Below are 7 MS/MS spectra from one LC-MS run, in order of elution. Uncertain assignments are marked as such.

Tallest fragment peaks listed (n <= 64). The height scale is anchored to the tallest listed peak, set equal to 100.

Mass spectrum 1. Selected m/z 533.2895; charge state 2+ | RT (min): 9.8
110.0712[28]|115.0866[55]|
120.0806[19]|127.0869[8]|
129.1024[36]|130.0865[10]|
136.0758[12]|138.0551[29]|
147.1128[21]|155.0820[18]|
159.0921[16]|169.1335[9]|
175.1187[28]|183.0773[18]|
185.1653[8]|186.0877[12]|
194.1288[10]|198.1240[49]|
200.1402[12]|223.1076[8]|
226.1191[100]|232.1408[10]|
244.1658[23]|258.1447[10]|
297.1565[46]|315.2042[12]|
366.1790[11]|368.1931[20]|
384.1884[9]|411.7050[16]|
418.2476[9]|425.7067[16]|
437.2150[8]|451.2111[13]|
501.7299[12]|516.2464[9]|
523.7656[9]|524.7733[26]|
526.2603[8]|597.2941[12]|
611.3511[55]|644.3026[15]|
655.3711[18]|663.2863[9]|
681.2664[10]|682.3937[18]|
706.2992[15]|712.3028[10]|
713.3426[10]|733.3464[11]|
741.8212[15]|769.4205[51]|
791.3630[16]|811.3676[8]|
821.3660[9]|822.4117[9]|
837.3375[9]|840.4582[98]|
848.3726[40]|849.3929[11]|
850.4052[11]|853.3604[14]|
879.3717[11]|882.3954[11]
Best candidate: (+26.02)-AQASAPAQAPK (high, 85%)
Cleavages seen: 7 of 10; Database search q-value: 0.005
Labelled peaks:
- y1-H2O, 129.1024
- y1-NH3, 130.0865
- y1, 147.1128
- a2, 198.1240
- b2, 226.1191
- y2, 244.1658
- b3, 297.1565
- y3, 315.2042
- b4-H2O, 366.1790
- int APAQ, 368.1931
- b4, 384.1884
- b5-H2O, 437.2150
- p-NH3++, 524.7733
- y6, 611.3511
- y7, 682.3937
- y8, 769.4205
- b9, 822.4117
- y9, 840.4582

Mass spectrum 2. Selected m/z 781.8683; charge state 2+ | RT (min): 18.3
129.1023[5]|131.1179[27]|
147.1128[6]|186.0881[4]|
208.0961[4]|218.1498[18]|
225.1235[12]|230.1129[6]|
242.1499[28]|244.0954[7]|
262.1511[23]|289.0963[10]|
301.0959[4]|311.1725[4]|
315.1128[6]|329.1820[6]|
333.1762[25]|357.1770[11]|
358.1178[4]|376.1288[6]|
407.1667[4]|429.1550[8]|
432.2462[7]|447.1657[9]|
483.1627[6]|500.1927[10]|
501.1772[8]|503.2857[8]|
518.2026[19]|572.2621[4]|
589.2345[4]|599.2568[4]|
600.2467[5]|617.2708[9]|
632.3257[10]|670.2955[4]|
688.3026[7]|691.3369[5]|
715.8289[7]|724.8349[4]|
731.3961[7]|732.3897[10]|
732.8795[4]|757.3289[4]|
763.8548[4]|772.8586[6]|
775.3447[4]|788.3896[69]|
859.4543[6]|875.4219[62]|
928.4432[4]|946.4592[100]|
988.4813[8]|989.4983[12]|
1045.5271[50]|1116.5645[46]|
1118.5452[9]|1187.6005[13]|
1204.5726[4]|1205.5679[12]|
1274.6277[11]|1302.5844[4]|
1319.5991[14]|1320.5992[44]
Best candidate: CGQSAAVASPGGSIDSR (very high, 99%)
Molecular formula: C61H103N21O25S; Cleavages seen: 9 of 16; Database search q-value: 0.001
Labelled peaks:
- int GQ, 186.0881
- int SAA, 230.1129
- int AAV, 242.1499
- y2, 262.1511
- b3, 289.0963
- int SAAV, 329.1820
- b4-H2O, 358.1178
- b4, 376.1288
- b5-H2O, 429.1550
- b5, 447.1657
- b6-H2O, 500.1927
- b6-NH3, 501.1772
- b6, 518.2026
- b7-H2O, 599.2568
- b7-NH3, 600.2467
- b7, 617.2708
- b8-H2O, 670.2955
- b8, 688.3026
- y7, 691.3369
- b9-H2O, 757.3289
- p-H2O++, 772.8586
- b9, 775.3447
- y8, 788.3896
- y9, 875.4219
- y10-H2O, 928.4432
- y10, 946.4592
- y11, 1045.5271
- y12, 1116.5645
- y13, 1187.6005
- y14, 1274.6277

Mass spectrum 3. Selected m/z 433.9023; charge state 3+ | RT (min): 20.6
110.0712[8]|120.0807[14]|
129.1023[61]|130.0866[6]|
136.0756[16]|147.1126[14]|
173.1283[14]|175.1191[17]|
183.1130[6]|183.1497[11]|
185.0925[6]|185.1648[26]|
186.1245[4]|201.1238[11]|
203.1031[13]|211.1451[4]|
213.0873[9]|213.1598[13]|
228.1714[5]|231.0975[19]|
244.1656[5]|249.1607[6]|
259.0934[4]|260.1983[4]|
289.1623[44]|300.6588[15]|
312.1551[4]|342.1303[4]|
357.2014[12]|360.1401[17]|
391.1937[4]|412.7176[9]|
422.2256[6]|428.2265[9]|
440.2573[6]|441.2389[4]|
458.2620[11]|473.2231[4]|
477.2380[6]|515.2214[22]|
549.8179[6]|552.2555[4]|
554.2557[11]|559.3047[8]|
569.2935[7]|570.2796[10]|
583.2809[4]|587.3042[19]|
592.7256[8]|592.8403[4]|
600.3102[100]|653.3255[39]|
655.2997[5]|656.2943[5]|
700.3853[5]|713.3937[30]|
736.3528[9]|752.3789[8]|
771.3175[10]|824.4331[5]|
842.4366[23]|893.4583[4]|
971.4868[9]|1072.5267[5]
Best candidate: KVTEELLT(-18.01)DNR (low, 60%); KVTEELLTD(-18.01)NR (very low, 30%)
Too few site-determining ions to place the modification firmly.
Labelled peaks (first sequence):
- int VT-CO, 173.1283
- y1, 175.1191
- int VT-H2O, 183.1130
- int VT, 201.1238
- int TE-CO, 203.1031
- b2-NH3, 211.1451
- int TE-H2O, 213.0873
- b2, 228.1714
- int TE, 231.0975
- int EE, 259.0934
- y2, 289.1623
- y5++, 300.6588
- int LT(-18.01)D, 312.1551
- int TEE-H2O, 342.1303
- y6++, 357.2014
- int TEE, 360.1401
- y7-H2O++, 412.7176
- p-NH3+++, 428.2265
- b4-NH3, 441.2389
- b4, 458.2620
- int TEEL, 473.2231
- y8-H2O++, 477.2380
- a5, 559.3047
- b5-H2O, 569.2935
- b5-NH3, 570.2796
- y5-NH3, 583.2809
- b5, 587.3042
- y5, 600.3102
- b6, 700.3853
- y6, 713.3937
- y7-H2O, 824.4331
- y7, 842.4366
- y8, 971.4868
- y9, 1072.5267

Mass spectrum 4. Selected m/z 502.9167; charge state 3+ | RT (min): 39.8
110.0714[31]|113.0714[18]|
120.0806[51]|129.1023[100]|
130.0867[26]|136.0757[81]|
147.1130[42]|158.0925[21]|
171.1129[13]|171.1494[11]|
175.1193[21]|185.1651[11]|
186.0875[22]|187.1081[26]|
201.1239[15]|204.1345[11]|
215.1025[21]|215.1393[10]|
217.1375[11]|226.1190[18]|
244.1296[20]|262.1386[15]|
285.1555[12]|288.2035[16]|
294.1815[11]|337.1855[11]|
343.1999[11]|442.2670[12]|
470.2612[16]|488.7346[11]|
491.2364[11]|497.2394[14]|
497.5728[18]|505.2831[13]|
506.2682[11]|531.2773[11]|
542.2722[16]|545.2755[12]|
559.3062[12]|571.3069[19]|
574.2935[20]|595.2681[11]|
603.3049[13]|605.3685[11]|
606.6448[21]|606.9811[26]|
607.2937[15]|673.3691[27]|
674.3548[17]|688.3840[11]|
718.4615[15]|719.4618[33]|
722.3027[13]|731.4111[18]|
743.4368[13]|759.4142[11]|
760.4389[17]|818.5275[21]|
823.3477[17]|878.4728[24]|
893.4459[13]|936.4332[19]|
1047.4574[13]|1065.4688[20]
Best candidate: KDVVELTDDT(-18.01)FDK (low, 45%); KDVVELTDD(-18.01)TFDK (very low, 20%); KDVVELTD(-18.01)DTFDK (very low, 20%)
Too few site-determining ions to place the modification firmly.
Labelled peaks (first sequence):
- immonium F, 120.0806
- y1-H2O, 129.1023
- y1-NH3, 130.0867
- y1, 147.1130
- b2-H2O, 226.1190
- b2, 244.1296
- y2, 262.1386
- b3, 343.1999
- b4, 442.2670
- p-NH3+++, 497.2394
- p-NH3+++ iso1, 497.5728
- b5, 571.3069
- y6, 722.3027
- y7, 823.3477
- y8, 936.4332
- y9-H2O, 1047.4574
- y9, 1065.4688

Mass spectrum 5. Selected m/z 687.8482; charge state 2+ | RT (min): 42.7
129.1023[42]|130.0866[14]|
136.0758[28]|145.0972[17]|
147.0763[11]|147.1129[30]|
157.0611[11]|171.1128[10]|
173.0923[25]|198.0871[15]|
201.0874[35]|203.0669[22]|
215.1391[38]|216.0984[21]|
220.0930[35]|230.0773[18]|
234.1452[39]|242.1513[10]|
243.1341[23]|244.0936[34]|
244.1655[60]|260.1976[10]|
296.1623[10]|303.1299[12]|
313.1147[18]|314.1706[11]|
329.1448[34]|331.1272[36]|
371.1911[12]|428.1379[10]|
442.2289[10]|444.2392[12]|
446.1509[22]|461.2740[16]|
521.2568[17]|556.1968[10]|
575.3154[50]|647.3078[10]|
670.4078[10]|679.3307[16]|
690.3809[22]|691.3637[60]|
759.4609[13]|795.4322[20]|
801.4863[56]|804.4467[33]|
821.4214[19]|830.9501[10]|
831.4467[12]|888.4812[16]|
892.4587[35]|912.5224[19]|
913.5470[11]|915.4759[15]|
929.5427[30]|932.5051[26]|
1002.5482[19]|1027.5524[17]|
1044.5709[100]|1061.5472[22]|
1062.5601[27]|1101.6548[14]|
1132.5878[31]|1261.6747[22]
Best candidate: SN(+0.98)QDQILNNLSK (very high, 99%)
Molecular formula: C56H95N17O23; Cleavages seen: 8 of 11; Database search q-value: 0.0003
Labelled peaks:
- y1-H2O, 129.1023
- y1-NH3, 130.0866
- y1, 147.1129
- b2, 203.0669
- y2, 234.1452
- a3, 303.1299
- b3-H2O, 313.1147
- b3, 331.1272
- b4-H2O, 428.1379
- b4, 446.1509
- y4, 461.2740
- b5-H2O, 556.1968
- y5, 575.3154
- p-NH3++, 679.3307
- y7, 801.4863
- y8-NH3, 912.5224
- y8, 929.5427
- y9-NH3, 1027.5524
- y9, 1044.5709

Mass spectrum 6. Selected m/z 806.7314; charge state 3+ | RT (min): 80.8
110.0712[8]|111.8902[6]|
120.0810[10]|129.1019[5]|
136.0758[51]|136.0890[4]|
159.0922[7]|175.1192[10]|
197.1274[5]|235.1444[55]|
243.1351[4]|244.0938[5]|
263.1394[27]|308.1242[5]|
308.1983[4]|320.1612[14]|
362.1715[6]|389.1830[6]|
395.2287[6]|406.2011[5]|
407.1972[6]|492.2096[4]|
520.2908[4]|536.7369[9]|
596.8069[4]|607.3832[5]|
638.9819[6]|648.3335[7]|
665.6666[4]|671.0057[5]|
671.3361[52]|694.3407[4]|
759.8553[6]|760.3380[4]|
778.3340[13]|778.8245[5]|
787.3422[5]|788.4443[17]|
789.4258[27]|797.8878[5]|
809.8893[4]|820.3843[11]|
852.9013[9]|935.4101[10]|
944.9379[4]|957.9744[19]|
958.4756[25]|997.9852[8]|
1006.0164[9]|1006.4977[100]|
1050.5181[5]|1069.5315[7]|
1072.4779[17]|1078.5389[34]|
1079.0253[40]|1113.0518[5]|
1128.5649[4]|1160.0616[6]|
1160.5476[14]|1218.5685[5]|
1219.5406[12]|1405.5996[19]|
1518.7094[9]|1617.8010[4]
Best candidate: VYGSPPISVLWFHDGN(+0.98)EISSGR (high, 95%)
Molecular formula: C110H160N28O34; Cleavages seen: 16 of 21; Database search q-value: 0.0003
Labelled peaks:
- immonium H, 110.0712
- immonium F, 120.0810
- immonium Y, 136.0758
- immonium W, 159.0922
- y1, 175.1192
- a2, 235.1444
- int EI, 243.1351
- b2, 263.1394
- int YGS, 308.1242
- int PPI, 308.1983
- b3, 320.1612
- b4-H2O, 389.1830
- int SPPI, 395.2287
- y4, 406.2011
- b4, 407.1972
- y10++, 536.7369
- int PPISVL, 607.3832
- y6, 648.3335
- y13++, 759.8553
- y8, 820.3843
- y15++, 852.9013
- y9, 935.4101
- y17++, 957.9744
- y17++ iso1, 958.4756
- b18-H2O++, 997.9852
- y18++, 1006.4977
- b19++, 1050.5181
- y20-H2O++, 1069.5315
- y10, 1072.4779
- y20++, 1078.5389
- y21++, 1160.0616
- y11, 1219.5406
- y12, 1405.5996
- y13, 1518.7094

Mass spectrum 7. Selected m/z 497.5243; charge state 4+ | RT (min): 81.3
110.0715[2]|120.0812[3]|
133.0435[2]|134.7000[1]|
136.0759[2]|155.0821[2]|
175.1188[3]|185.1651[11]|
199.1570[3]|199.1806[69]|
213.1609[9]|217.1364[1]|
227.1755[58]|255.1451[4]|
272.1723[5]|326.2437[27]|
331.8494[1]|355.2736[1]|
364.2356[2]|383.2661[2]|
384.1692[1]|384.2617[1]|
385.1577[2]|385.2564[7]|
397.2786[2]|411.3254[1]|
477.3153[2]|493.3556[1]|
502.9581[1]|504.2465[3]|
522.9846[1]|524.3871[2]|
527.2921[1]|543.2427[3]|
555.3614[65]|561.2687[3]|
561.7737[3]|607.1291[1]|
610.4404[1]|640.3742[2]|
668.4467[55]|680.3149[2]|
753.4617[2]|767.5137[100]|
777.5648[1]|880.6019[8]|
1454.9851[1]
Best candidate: LHLIYLINDVLHHCQR (high, 90%)
Molecular formula: C90H143N27O22S; Cleavages seen: 9 of 15; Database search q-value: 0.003
Labelled peaks:
- immonium H, 110.0715
- immonium Y, 136.0759
- y1, 175.1188
- b3, 364.2356
- b4, 477.3153
- y8++, 504.2465
- y4, 543.2427
- y9++, 561.2687
- y9++ iso1, 561.7737
- b5, 640.3742
- y5, 680.3149
- b6, 753.4617

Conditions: Species sampled: Mus musculus. The sample: material: primary myoblasts; genotype: floxed control (Tnf flox); time: 2 days differentiation; extract: nuclear protein fraction. The proteins were cleaved with trypsin. Precursors were fragmented using HCD; instrument: Orbitrap Exploris 480.